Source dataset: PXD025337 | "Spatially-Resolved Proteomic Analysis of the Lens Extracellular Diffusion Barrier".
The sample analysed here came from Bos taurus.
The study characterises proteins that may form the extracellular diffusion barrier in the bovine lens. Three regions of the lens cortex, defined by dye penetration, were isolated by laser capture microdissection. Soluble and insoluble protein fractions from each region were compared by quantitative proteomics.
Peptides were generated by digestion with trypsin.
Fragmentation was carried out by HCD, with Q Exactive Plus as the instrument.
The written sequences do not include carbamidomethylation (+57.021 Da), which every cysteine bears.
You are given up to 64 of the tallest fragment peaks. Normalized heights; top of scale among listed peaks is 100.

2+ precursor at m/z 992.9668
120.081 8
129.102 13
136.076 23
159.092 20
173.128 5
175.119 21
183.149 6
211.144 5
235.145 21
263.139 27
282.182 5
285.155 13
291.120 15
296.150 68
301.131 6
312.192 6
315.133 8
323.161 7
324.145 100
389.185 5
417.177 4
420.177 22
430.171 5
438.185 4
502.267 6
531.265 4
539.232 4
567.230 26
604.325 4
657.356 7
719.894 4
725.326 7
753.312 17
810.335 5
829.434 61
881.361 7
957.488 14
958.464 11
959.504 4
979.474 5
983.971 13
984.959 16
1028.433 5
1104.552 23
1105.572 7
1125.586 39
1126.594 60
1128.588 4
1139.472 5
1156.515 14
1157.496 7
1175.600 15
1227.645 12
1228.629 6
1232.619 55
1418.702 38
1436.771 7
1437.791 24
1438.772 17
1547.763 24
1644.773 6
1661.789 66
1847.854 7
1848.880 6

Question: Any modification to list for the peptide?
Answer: The answer is no.

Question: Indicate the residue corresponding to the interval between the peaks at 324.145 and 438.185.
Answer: The spacing comes out at 114.040. That corresponds to asparagine (N), residue mass 114.043.

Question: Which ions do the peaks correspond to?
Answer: imm. F (120.08) | imm. W (159.09) | y1 (175.12) | a2 (296.15) | internal-WN (301.13) | b2 (324.15) | b3-H2O (420.18) | internal-WNE (430.17) | b3 (438.19) | a4 (539.23) | b4 (567.23) | y5 (604.33) | b5 (753.31) | b6 (810.34) | y7 (829.43) | b7 (881.36) | y8 (957.49) | p-H2O++ (983.97) | b8 (1028.43) | y9 (1104.55) | b9-NH3 (1139.47) | b9 (1156.52) | y10 (1175.60) | y11 (1232.62) | y12 (1418.70) | y13 (1547.76) | y14-NH3 (1644.77) | y14 (1661.79) | y15 (1847.85)

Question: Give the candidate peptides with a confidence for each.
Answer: HWNEWGAFQPQMQAVR
How sure: secure

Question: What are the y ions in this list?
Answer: y1, y5, y7, y8, y9, y10, y11, y12, y13, y14 and y15.